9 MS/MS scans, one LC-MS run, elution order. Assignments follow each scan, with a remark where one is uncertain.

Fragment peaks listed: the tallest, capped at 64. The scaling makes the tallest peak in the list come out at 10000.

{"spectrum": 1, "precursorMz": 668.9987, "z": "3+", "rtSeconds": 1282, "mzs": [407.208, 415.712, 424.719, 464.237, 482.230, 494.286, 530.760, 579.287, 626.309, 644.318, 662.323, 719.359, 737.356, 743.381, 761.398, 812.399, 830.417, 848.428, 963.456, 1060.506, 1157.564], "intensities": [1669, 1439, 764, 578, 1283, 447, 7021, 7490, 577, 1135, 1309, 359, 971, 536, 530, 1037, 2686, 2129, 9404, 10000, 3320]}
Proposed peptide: PAHTPGTVSPPPENEATFR
Est. probability: 0.90
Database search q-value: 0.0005
Assignments: 1060.51 [y9]; 963.46 [y8]; 579.29 [y10 2+]; 530.76 [y9 2+]; 1157.56 [y10]; 830.42 [b9-H2O]; 848.43 [b9]; 407.21 [b4]; 415.71 [b9-H2O 2+]; 662.32 [b7]; 482.23 [y8 2+]; 644.32 [b7-H2O]; 737.36 [y6]; 424.72 [b9 2+]; 464.24 [b10-H2O 2+]; 743.38 [b8-H2O]; 761.40 [b8]; 719.36 [y6-H2O]

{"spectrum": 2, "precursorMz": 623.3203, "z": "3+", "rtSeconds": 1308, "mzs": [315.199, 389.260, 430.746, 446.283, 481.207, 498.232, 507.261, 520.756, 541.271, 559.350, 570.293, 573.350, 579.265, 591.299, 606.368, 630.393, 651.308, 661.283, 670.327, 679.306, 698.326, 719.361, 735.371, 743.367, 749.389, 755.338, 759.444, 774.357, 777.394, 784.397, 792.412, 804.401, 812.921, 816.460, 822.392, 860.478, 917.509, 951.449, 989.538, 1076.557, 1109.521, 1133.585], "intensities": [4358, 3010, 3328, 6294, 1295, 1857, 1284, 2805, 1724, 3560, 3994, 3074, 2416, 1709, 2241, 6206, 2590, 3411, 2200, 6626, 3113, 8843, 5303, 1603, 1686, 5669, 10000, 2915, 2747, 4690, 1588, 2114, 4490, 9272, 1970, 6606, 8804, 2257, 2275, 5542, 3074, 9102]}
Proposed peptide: DKAGSYLSETGEAIK(cam)NK
Est. probability: 0.60
Not ruled out: DKAGSYLSETGEAIKNK(cam) [0.10]
Same sequence; the site is what is uncertain.
Assignments for the leading candidate: 759.44 [y6]; 816.46 [y7]; 1133.59 [y10]; 917.51 [y8]; 630.39 [y5]; 735.37 [b7]; 812.92 [y15 2+]; 559.35 [y4]; 1109.52 [b11]; 777.39 [y14 2+]; 951.45 [b9]; 804.40 [b15 2+]; 822.39 [b8]

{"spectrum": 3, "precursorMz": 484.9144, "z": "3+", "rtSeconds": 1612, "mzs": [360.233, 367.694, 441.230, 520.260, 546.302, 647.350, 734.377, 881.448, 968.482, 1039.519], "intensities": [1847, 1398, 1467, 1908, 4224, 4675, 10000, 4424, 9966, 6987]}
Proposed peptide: LNWASFSTGEK(cam)R
Est. probability: 0.35
Not ruled out: INWASFSTGEK(cam)R [0.35]
The I/L forms fit the peaks equally well.
Assignments for the leading candidate: 734.38 [y6]; 968.48 [y8]; 1039.52 [y9]; 647.35 [y5]; 881.45 [y7]; 546.30 [y4]; 520.26 [y9 2+]; 360.23 [y2]; 441.23 [y7 2+]; 367.69 [y6 2+]

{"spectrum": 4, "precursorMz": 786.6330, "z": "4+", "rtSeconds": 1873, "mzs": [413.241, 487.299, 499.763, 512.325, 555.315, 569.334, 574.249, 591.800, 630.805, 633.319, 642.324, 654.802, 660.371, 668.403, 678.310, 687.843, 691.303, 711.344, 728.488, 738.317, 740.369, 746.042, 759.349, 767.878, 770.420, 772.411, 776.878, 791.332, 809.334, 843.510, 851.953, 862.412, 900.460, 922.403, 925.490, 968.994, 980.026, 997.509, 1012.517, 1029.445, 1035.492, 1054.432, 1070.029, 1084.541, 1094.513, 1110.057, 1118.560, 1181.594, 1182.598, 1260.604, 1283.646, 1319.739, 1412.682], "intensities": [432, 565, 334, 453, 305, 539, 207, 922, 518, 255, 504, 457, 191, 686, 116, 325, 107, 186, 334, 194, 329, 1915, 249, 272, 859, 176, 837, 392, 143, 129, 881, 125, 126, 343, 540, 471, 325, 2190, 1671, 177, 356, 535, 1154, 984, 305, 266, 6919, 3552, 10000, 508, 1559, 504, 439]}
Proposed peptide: VAADYSDSVPDSSFYGYHPLEDLKPSKR
Est. probability: 0.90
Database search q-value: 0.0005
Assignments: 1118.56 [y19 2+]; 746.04 [y19 3+]; 1012.52 [y17 2+]; 1070.03 [y18 2+]; 851.95 [y14 2+]; 770.42 [y13 2+]; 487.30 [y4]; 925.49 [y15 2+]; 1260.60 [y22-NH3 2+]; 1319.74 [y11]; 968.99 [y16 2+]; 791.33 [b8-H2O]; 728.49 [y6]; 1110.06 [y19-NH3 2+]; 660.37 [y11 2+]; 809.33 [b8]; 843.51 [y7]

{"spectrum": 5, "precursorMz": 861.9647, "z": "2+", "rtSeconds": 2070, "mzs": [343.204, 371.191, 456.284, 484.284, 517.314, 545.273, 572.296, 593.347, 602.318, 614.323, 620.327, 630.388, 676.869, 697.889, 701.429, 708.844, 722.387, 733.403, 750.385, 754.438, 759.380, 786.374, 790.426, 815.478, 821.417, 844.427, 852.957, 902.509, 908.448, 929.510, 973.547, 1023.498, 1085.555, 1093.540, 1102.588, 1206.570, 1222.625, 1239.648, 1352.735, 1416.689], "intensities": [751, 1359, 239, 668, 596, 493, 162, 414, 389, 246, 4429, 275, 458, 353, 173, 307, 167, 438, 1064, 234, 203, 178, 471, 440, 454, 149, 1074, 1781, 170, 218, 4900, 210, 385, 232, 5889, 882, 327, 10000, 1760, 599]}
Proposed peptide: AADLIHEASNAIALGTR
Est. probability: 0.99
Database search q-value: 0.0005
Assignments: 1239.65 [y12]; 1102.59 [y11]; 973.55 [y10]; 620.33 [y12 2+]; 902.51 [y9]; 1352.74 [y13]; 371.19 [b4]; 852.96 [precursor-H2O 2+]; 750.39 [b7]; 484.28 [b5]; 517.31 [y5]; 676.87 [y13 2+]; 821.42 [b8]; 815.48 [y8]; 733.40 [y14 2+]; 1085.56 [y11-NH3]; 1222.63 [y12-NH3]; 630.39 [y6]; 456.28 [a5]; 1093.54 [b11]; 701.43 [y7]; 908.45 [b9]; 722.39 [a7]

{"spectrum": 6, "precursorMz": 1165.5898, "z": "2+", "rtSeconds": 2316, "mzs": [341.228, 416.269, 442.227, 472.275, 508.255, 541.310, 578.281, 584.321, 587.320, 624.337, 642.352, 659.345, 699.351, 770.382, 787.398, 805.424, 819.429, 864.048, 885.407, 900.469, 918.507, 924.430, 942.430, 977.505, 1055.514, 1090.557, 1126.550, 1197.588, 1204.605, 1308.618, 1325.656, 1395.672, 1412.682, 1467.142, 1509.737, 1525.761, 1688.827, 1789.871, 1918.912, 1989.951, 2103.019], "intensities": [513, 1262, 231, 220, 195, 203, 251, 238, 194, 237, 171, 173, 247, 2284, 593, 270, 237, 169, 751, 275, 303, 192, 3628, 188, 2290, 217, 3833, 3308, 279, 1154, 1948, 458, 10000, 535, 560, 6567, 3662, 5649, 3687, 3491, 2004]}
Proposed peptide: VQLAETYLSQAALGDAN(-nh3)ADAIGR
Est. probability: 0.70
Assignments: 1412.68 [y15]; 1525.76 [y16]; 1789.87 [y18]; 1126.55 [y12]; 1918.91 [y19]; 1688.83 [y17]; 942.43 [y10]; 1989.95 [y20]; 1197.59 [y13]; 1055.51 [y11]; 770.38 [y8]; 2103.02 [y21]; 1325.66 [y14]; 416.27 [y4]; 1308.62 [y14-NH3]; 885.41 [y9]; 787.40 [b7-H2O]; 1395.67 [y15-NH3]; 918.51 [b8]; 1204.61 [b11]; 805.42 [b7]; 699.35 [y7]; 584.32 [y6-H2O]; 624.34 [b6-H2O]; 442.23 [internal QLAE]; 924.43 [y10-H2O]; 642.35 [b6]

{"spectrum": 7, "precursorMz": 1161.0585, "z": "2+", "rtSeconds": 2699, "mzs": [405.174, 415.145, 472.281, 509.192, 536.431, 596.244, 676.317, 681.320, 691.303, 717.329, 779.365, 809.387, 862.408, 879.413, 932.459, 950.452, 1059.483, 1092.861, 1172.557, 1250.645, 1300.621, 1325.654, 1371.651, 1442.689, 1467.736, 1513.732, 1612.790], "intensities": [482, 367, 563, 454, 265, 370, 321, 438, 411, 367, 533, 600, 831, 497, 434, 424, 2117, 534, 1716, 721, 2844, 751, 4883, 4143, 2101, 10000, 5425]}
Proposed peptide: YTDESLVAAAQLSYQYIS(fo)DR
Est. probability: 0.85
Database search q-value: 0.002
From protein: Chaperone protein ClpC1, chloroplastic (CLPC1, Q9FI56)
Assignments: 1513.73 [y13]; 1612.79 [y14]; 1371.65 [y11]; 1442.69 [y12]; 1300.62 [y10]; 1059.48 [y8]; 1172.56 [y9]; 809.39 [y6]; 879.41 [b8]; 405.17 [y3]; 509.19 [b4]; 681.32 [y5]; 950.45 [b9]; 691.30 [b6-H2O]

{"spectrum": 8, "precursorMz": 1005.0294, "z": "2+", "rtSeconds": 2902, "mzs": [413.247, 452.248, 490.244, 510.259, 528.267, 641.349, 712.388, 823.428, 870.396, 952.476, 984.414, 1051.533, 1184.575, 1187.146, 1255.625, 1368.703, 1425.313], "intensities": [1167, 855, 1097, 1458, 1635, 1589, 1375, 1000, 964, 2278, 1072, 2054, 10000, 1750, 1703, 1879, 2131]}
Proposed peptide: EGIIDLLAPGTYYLKEVD
Est. probability: 0.90
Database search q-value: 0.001
Assignments: 1184.58 [y10]; 1368.70 [y12]; 1255.63 [y11]; 528.27 [b5]; 641.35 [b6]; 510.26 [b5-H2O]; 413.25 [b4]; 490.24 [y4]

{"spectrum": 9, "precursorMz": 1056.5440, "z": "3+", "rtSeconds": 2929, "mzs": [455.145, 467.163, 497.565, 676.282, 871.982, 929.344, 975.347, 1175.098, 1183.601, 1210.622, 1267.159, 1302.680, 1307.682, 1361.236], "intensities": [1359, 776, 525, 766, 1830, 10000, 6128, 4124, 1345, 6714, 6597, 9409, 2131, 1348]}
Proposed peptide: YGNDIAIAFSGAEDVALIEYAHLTGRPFR with an M+1 precursor
Est. probability: 0.60
Assignments: 1302.68 [y24 2+]; 1210.62 [y22 2+]; 1267.16 [y23 2+]; 1175.10 [y21 2+]; 871.98 [y15 2+]

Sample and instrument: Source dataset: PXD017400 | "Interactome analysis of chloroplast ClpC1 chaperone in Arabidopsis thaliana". The specimen is from Arabidopsis thaliana. The sample: material: rosette leaf, StrepTactin affinity eluate. Protease for the digest: trypsin. Spectra from Q Exactive.